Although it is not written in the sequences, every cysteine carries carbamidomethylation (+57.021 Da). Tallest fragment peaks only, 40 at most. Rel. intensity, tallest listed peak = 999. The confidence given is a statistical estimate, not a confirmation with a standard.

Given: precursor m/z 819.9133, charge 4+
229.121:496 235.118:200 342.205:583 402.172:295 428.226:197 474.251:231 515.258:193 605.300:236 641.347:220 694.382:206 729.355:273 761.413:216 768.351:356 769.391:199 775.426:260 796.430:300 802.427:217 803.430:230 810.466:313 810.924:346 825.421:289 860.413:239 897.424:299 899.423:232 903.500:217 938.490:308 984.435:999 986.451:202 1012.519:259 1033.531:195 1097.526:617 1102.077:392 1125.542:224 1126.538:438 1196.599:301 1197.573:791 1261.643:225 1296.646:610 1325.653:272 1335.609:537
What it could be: {"GENINICWSPDGQTIAVGNKDDVVTFIDAK": 0.60}
Observed mass: 3275.624 Da
Fragment annotation: 694.38 -> y6; 775.43 -> y7-H2O; 796.43 -> y15(2+); 903.50 -> y17(2+); 1102.08 -> y21(2+); 1126.54 -> b21-H2O(2+)

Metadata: This sample is of Homo sapiens origin. Sample details: strain: HK-2; material: cells. Protease used: trypsin. Mass spectrometer Q Exactive, fragmentation HCD.